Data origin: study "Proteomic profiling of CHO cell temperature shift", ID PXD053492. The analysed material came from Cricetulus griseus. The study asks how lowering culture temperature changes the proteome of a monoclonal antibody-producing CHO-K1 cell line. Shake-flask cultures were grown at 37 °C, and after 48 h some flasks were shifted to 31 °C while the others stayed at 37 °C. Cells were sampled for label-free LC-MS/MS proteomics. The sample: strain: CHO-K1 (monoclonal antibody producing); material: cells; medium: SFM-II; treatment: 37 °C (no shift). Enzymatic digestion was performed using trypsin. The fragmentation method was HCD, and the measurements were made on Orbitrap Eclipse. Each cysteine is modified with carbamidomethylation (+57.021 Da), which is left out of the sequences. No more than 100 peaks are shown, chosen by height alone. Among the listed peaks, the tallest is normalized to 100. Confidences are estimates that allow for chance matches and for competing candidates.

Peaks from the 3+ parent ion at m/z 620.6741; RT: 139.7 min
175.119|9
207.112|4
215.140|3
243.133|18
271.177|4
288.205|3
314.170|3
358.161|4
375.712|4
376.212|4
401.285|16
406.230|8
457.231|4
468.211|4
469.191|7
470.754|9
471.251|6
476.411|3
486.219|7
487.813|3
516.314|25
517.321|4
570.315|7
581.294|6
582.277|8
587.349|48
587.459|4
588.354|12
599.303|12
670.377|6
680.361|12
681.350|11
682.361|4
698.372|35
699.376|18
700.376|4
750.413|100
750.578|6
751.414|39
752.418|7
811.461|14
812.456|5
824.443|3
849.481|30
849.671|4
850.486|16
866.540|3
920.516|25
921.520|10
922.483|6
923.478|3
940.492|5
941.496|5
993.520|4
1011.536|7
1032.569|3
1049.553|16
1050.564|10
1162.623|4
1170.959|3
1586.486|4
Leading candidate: QLEDLVIEAVYADILR [0.99]
Calculated monoisotopic mass: 1859.0040 Da | Explained intensity: 88% | Bond coverage: 12 of 15 | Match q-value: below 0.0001 | Species: Cricetulus griseus | Order not fixed by the main ion series: Q1-D4
Peak annotations:
175.119 y1
215.140 LE-28 internal
243.133 LE internal
271.177 y2-17
288.205 y2
314.170 IEA internal
358.161 LED internal
375.712 y6^2
401.285 y3
457.231 EDLV internal
468.211 b4-18
469.191 b4-17
486.219 b4
516.314 y4
517.321 y4+i
570.315 y5-17
581.294 b5-18
582.277 b5-17
587.349 y5
588.354 y5+i
599.303 b5
670.377 a6
680.361 b6-18
681.350 b6-17
698.372 b6
699.376 b6+i
700.376 b6+2i
750.413 y6
751.414 y6+i
752.418 y6+2i
811.461 b7
849.481 y7
850.486 y7+i
920.516 y8
921.520 y8+i
922.483 b8-18
940.492 b8
941.496 b8+i
993.520 b9-18
1011.536 b9
1049.553 y9
1050.564 y9+i